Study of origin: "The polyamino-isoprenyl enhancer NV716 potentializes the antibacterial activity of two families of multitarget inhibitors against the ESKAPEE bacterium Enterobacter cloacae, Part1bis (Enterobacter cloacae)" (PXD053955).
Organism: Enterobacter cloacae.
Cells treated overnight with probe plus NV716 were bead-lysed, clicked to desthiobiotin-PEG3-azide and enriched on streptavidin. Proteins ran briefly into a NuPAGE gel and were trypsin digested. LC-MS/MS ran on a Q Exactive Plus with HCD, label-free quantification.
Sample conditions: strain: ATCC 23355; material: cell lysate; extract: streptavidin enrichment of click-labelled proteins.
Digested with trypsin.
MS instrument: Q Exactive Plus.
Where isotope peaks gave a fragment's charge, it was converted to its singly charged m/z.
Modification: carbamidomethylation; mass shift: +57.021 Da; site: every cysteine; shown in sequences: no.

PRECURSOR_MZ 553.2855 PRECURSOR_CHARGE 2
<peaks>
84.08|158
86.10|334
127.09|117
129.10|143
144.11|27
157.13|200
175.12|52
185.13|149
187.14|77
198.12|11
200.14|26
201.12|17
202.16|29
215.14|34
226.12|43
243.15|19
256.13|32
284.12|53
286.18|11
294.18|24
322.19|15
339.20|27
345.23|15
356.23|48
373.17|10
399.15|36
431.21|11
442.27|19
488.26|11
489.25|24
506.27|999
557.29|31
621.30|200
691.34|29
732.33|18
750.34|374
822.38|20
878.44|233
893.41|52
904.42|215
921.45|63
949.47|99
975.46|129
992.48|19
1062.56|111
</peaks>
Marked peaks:
175.12	y1
322.19	y2
506.27	y4
621.30	y5
750.34	y6
921.45	y7
992.48	y8
185.13	b2
356.23	b3
488.26	y4-H2O
489.25	y4-NH3
732.33	y6-H2O
904.42	y7-NH3
975.46	y8-NH3
339.20	b3-NH3
157.13	a2
243.15	AK(carb) internal
86.10	L/I immonium
Putative IDs: {"LAK(carb)EDPSFR": "90%"}
PTMs: carbamylation on K3
Elemental formula: C48H76N14O16
Calculated mass: 1104.5564 Da
Error: +0.1 ppm
Share of listed intensity explained: 66%
Measured neutral mass: 1104.556 Da